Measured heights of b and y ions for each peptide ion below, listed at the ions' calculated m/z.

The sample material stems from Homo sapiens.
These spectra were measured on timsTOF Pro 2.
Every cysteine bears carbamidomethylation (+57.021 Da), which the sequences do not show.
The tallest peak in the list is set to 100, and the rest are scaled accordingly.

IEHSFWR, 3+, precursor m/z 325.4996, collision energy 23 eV
361.198 46 [y2], 366.682 100 [y5++], 380.193 25 [b3], 431.204 38 [y6++], 508.267 60 [y3], 595.299 94 [y4], 732.358 9 [y5]

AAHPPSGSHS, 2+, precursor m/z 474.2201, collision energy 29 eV
280.140 40 [b3], 387.162 19 [y4], 474.194 72 [y5], 571.247 83 [y6], 618.299 79 [b7], 668.300 100 [y7], 705.331 70 [b8]

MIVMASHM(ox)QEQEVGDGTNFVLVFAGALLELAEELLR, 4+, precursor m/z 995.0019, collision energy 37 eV
288.203 25 [y2], 401.287 43 [y3], 530.330 38 [y4], 659.372 100 [y5], 716.307 79 [b12++], 730.409 21 [y6], 765.841 79 [b13++], 770.369 73 [b7], 843.493 20 [y7], 851.865 77 [b15++],
930.900 95 [b17++], 972.536 61 [y8], 1085.620 52 [y9], 1110.990 70 [b20++]